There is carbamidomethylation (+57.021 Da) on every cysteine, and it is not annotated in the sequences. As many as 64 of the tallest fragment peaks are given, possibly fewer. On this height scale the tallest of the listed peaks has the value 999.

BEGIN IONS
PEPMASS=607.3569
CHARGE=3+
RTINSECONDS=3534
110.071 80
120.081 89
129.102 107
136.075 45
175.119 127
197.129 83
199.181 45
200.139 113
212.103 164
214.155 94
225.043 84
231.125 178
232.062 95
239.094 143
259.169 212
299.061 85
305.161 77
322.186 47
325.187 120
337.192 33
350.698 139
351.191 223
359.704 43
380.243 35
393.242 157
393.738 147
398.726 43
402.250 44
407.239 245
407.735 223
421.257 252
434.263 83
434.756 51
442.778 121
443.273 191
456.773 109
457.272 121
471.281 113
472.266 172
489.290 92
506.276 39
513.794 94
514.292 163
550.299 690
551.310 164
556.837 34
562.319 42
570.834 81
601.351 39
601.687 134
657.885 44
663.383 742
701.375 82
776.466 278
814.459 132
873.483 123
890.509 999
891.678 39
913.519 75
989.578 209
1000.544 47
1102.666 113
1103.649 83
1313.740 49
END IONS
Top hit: QLKHPNLVNLLEVFR
Posterior probability: 0.65
Alternative assignments: QLKHPNLVNLIEVFR (0.30)
These differ only by I and L, which have the same mass.
Labelled peaks under the best match: 110.071 imm. H; 120.081 imm. F; 175.119 y1+; 212.103 int(PN); 214.155 a2+; 305.161 y2-NH3+; 322.186 y2+; 325.187 int(PNL); 350.698 b6-H2O++; 351.191 b6-NH3++; 359.704 b6++; 407.239 b7-H2O++; 407.735 b7-NH3++; 421.257 y3+; 456.773 b8-H2O++; 457.272 b8-H2O++ iso1; 489.290 b4-H2O+; 513.794 b9-H2O++; 514.292 b9-NH3++; 550.299 y4+; 570.834 b10-NH3++; 601.351 p-H2O+++; 663.383 y5+; 701.375 b6-NH3+; 776.466 y6+; 814.459 b7-NH3+; 873.483 y7-NH3+; 890.509 y7+; 913.519 b8-NH3+; 989.578 y8+; 1102.666 y9+

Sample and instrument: Taxonomy: Homo sapiens. Proteins were cut into peptides with trypsin. For these spectra the fragmentation method was HCD.